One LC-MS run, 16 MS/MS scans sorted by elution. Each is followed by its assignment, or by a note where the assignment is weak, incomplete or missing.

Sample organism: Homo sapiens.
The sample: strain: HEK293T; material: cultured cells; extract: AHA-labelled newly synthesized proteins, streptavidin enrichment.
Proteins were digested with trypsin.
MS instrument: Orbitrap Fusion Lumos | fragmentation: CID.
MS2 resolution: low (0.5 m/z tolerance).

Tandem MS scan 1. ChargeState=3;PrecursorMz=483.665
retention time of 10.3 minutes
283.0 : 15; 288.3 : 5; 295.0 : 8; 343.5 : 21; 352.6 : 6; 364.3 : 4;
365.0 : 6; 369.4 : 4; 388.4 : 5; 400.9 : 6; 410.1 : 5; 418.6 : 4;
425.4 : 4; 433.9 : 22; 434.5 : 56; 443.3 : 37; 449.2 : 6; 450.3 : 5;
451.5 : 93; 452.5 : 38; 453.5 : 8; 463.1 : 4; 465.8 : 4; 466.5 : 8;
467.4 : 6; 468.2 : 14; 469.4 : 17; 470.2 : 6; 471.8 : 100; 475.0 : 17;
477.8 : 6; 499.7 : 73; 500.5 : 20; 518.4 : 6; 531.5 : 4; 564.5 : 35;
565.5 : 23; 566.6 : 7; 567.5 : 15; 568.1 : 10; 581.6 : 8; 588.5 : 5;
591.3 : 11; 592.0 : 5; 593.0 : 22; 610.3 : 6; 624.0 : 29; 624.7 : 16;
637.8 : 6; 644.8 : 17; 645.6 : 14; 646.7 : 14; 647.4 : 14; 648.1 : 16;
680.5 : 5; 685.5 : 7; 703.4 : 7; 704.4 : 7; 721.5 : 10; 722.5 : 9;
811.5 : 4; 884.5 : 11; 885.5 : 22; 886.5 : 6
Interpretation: unknown

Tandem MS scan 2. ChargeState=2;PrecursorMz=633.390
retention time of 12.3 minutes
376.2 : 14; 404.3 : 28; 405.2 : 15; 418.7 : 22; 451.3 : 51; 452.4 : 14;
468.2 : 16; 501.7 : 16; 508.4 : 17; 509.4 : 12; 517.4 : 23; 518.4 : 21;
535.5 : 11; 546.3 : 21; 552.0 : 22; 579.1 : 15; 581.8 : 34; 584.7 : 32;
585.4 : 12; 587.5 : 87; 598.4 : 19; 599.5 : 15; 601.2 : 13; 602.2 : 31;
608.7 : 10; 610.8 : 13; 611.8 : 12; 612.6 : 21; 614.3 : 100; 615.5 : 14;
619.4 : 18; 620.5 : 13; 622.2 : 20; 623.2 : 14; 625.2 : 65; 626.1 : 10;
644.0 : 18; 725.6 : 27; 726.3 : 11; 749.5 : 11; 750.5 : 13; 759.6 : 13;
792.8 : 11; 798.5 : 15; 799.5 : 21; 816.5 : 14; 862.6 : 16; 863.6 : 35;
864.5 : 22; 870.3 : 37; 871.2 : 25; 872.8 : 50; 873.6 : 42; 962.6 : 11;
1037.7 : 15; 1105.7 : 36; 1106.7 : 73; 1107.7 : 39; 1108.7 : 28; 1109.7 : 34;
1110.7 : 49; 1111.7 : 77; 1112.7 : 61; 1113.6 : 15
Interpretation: no confident match

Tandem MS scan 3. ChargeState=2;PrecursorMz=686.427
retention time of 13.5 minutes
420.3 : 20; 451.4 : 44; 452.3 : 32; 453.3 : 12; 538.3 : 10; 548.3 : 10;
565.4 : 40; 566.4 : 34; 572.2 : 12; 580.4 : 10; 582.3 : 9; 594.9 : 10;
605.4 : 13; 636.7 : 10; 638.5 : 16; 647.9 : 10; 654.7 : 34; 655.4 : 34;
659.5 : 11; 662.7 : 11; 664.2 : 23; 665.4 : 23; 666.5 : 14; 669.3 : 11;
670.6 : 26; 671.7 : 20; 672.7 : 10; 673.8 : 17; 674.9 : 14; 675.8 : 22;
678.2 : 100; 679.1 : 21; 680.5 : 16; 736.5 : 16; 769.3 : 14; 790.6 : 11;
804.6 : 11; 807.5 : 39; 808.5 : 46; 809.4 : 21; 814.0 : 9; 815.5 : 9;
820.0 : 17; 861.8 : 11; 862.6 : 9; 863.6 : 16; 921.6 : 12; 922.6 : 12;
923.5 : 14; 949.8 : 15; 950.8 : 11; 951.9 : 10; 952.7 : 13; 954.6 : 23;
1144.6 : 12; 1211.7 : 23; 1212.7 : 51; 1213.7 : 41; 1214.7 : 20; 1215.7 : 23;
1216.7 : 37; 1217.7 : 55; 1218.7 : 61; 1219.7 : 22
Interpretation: unassigned

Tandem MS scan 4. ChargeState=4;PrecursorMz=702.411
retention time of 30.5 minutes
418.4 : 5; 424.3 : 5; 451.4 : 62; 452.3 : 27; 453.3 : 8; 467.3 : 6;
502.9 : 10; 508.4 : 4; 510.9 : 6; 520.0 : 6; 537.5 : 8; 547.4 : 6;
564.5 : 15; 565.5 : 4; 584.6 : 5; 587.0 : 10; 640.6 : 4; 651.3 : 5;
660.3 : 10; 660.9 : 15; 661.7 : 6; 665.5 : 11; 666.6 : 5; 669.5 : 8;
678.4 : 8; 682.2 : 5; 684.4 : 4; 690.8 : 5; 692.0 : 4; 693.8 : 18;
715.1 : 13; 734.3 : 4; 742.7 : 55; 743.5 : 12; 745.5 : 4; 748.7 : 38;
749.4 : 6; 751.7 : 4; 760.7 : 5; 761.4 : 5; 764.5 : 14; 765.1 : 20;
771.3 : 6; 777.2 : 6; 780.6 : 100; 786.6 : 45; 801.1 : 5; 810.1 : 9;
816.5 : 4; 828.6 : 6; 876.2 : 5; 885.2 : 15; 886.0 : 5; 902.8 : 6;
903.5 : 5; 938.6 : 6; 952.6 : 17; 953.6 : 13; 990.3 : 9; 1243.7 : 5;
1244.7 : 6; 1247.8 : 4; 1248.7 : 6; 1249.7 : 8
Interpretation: unknown

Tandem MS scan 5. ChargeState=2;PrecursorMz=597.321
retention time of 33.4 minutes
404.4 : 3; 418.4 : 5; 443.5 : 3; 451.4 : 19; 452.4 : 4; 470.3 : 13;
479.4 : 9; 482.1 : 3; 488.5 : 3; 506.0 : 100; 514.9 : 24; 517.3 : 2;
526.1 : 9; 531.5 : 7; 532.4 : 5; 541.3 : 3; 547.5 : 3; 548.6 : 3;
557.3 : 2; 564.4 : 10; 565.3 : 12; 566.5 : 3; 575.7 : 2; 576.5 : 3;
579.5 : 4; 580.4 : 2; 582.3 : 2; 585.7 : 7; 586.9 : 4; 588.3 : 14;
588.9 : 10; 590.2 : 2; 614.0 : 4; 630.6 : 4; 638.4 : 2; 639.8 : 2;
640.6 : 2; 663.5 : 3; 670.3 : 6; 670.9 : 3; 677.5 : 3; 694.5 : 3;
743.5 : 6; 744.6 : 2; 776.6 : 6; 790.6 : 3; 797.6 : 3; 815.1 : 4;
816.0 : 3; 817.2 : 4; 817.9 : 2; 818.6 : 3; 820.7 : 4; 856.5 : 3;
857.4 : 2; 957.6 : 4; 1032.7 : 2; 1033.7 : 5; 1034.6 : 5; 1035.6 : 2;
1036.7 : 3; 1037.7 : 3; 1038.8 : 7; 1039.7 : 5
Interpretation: no confident match

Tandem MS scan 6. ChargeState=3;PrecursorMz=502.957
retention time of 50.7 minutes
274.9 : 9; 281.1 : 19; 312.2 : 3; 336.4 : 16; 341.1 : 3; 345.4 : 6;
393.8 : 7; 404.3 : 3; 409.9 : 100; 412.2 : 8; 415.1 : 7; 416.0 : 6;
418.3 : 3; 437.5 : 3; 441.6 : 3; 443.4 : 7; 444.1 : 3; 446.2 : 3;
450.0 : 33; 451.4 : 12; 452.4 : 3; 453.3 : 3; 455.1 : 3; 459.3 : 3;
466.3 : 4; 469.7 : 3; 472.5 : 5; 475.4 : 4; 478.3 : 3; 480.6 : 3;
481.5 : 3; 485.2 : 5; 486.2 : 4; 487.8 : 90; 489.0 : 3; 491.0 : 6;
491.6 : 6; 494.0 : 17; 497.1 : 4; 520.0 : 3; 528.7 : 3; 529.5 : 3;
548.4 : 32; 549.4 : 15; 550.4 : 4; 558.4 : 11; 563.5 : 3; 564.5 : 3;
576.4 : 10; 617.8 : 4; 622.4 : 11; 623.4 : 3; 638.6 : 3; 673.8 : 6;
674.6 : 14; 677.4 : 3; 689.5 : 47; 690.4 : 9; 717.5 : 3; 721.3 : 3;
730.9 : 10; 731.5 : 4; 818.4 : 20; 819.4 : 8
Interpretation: unknown

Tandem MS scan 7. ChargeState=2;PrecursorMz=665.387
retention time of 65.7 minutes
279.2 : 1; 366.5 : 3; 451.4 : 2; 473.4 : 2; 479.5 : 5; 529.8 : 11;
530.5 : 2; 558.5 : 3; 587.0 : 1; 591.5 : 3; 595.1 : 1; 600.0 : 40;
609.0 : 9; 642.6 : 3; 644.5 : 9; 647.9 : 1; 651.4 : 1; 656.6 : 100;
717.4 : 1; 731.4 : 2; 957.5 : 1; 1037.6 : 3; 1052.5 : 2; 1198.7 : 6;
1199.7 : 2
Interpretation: no confident match

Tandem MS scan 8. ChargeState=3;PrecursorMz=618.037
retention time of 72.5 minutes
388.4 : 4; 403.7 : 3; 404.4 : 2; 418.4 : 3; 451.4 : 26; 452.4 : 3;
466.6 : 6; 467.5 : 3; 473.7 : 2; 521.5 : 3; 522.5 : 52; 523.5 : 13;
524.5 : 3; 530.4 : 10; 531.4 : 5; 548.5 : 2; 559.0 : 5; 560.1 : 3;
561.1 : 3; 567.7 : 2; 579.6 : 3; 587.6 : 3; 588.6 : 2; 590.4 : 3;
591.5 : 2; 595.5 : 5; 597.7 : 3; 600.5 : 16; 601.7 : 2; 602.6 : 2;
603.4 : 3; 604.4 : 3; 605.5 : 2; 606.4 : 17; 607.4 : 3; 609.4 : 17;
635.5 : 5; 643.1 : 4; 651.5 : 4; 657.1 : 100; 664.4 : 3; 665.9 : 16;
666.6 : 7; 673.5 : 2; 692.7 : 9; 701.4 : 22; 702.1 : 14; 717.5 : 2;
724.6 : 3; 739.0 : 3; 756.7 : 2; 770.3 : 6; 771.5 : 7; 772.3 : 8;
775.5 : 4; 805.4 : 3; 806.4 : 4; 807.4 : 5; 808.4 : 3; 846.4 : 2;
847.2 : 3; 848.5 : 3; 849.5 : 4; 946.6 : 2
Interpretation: no peptide assigned

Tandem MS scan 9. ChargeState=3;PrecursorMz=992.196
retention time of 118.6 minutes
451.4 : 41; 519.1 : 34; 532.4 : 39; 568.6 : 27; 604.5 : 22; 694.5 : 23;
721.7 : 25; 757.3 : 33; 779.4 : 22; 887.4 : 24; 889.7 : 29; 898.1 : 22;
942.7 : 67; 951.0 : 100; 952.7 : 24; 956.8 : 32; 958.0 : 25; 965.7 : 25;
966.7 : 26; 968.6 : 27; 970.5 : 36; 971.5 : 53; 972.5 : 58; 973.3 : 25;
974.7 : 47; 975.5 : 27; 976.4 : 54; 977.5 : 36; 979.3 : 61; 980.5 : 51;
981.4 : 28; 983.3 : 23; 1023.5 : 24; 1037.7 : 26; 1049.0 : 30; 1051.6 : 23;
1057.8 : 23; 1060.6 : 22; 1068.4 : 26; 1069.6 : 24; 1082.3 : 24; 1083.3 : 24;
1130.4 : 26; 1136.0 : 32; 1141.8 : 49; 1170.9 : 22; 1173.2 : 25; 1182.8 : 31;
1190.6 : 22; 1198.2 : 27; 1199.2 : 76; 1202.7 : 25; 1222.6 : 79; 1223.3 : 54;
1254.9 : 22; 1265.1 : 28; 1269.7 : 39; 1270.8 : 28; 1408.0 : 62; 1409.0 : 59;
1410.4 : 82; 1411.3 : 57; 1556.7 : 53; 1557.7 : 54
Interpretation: unidentified

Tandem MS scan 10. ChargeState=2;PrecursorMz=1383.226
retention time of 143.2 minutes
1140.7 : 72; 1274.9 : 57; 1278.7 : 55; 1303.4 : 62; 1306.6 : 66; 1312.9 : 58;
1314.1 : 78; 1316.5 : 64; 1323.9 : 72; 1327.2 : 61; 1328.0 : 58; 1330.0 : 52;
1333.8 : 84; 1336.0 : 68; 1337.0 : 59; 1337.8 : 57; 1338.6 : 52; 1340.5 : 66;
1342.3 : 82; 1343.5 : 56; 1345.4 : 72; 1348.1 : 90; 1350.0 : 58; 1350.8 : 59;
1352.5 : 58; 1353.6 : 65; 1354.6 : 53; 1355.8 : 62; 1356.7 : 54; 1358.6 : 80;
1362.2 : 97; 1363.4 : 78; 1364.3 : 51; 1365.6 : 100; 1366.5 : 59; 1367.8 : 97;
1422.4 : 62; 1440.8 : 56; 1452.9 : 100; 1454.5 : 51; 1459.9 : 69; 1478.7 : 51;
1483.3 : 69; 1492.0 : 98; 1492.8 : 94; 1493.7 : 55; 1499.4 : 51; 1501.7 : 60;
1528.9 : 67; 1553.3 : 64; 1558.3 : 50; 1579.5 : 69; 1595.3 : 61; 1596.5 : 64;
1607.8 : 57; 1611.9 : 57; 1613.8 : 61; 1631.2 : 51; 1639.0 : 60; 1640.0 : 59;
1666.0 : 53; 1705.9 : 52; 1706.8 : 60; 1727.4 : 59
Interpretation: unassigned

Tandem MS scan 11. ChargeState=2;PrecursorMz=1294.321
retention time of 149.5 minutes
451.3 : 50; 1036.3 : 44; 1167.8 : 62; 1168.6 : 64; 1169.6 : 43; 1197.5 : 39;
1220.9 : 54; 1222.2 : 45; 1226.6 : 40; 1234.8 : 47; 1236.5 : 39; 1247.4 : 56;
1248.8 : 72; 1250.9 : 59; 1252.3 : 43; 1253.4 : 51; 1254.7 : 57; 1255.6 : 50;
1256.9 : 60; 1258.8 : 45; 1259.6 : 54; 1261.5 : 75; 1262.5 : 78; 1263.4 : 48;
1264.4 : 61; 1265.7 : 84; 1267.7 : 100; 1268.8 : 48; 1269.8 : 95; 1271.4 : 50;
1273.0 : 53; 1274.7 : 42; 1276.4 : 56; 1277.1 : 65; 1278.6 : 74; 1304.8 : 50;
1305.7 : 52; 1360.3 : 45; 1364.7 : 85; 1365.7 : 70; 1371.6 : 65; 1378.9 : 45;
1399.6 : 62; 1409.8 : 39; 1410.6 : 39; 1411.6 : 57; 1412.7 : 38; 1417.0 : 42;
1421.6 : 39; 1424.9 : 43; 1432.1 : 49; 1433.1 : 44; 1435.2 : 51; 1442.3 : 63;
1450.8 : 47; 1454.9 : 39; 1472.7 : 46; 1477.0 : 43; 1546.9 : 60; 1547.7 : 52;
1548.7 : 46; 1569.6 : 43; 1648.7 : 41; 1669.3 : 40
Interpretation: unassigned

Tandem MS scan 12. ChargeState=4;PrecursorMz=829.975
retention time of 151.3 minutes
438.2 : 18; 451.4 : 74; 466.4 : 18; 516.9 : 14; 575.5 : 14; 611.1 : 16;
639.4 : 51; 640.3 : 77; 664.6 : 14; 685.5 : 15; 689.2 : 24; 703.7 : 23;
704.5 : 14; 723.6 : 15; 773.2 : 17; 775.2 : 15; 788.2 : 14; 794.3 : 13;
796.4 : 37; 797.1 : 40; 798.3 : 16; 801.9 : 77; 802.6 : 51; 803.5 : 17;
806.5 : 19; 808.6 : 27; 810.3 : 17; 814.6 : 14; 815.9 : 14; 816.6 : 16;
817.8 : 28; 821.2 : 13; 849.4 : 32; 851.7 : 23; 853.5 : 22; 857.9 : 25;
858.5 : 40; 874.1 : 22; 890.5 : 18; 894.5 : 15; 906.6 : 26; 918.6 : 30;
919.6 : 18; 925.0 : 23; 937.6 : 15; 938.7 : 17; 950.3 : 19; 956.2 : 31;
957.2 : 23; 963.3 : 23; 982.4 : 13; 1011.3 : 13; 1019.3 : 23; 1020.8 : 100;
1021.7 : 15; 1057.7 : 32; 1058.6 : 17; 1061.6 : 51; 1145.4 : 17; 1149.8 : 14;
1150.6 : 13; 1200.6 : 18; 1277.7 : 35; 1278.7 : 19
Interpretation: [+304.2071]-FEVDVVGNIPAGLVPPVAPNTQLFSK[+304.2071]
Confidence: strong, 90%
Other possibilities: none
Monoisotopic mass: 3315.8728 Da | Intensity explained: 27%
Assignments:
y1+	451.4
y3+	685.5
y12++	801.9
b13++	808.6
y13++	851.7
b14++	857.9
b5+	894.5
b15++	906.6
y17++	1020.8
b9+	1277.7
b9+ isotope	1278.7

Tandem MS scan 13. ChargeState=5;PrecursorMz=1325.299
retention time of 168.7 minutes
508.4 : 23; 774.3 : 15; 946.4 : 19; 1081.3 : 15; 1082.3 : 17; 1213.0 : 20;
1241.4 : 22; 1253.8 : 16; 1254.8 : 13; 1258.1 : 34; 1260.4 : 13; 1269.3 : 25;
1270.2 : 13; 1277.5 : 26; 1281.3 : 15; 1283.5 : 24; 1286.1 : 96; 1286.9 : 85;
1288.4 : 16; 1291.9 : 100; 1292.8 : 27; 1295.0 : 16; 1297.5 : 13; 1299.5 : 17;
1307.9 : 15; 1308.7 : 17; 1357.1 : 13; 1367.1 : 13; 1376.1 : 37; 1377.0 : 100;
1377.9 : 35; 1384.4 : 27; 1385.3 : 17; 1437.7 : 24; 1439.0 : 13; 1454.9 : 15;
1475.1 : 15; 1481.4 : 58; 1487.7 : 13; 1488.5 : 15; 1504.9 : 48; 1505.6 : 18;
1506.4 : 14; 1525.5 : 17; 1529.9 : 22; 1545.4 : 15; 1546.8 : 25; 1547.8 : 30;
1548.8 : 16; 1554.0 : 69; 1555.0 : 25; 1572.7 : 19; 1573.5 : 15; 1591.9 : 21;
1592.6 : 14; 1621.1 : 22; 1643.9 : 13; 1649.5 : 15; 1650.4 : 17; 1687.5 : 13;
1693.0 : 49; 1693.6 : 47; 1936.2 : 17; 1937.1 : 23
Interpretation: unidentified

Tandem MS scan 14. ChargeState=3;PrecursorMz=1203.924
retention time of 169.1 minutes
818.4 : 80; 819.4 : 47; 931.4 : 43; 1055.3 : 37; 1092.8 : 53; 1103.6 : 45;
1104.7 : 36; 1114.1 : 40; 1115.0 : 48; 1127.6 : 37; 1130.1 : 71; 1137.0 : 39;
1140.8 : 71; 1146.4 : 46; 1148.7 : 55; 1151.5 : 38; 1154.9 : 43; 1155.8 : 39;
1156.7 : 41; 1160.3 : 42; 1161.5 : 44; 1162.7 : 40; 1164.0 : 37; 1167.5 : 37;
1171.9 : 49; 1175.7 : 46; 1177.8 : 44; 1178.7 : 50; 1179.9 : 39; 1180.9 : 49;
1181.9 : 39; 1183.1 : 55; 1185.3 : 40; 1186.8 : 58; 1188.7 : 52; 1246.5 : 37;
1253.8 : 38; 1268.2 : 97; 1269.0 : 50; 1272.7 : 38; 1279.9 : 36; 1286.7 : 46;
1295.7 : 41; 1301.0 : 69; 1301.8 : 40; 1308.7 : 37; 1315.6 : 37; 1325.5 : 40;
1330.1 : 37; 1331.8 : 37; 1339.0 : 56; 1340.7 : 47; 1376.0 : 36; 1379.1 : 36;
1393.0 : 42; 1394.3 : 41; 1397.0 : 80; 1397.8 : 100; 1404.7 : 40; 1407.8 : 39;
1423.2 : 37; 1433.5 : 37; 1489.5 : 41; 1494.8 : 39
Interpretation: unassigned

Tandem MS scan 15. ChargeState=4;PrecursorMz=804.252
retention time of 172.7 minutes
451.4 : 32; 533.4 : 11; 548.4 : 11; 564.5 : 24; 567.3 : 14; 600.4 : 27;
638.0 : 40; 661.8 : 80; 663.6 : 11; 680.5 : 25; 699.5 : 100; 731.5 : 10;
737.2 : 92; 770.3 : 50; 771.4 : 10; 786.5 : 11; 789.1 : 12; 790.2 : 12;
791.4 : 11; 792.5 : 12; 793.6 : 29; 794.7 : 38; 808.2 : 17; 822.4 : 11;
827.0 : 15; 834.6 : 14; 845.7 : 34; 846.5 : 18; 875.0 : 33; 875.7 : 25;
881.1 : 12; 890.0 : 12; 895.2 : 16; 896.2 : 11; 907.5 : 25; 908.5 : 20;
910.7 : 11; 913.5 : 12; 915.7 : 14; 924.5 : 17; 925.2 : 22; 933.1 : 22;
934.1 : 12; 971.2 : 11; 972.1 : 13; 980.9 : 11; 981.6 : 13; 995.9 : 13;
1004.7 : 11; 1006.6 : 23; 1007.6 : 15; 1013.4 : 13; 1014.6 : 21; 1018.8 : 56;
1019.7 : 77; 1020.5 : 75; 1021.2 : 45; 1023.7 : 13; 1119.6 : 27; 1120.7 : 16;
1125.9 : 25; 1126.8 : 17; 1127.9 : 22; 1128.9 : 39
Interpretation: [+304.2071]-LITSDK[+304.2071]K[+304.2071]VLAILVNIFGGIMR
Confidence: strong, 85%
Other possibilities: none
Monoisotopic mass: 3212.9868 Da | Intensity explained: 34%
Assignments:
y5+	533.4
b10+++	661.8
y6+	680.5
b11+++	699.5
b12+++	737.2
b13+++	770.3
y7+	793.6
b5+	834.6
b15+++	845.7
y8+	907.5
y9+	1006.6
y9+ isotope	1007.6
y10+	1119.6
y10+ isotope	1120.7

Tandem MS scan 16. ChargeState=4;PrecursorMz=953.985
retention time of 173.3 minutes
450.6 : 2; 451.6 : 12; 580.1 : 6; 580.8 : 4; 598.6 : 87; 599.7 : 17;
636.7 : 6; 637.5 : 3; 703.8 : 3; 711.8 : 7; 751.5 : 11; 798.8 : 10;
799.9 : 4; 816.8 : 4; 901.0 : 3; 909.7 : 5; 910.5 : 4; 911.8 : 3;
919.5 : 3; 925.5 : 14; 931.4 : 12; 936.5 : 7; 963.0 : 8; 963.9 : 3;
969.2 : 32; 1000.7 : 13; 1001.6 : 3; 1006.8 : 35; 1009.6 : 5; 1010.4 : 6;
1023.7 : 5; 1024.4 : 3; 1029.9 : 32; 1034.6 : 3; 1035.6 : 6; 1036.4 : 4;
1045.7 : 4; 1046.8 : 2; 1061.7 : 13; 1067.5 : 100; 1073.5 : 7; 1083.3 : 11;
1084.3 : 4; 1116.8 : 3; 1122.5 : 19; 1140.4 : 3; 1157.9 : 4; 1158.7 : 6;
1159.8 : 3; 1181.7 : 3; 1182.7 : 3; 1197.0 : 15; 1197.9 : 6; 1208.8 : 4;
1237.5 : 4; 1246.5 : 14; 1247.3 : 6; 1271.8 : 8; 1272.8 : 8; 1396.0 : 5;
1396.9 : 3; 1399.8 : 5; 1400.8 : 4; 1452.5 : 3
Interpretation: none found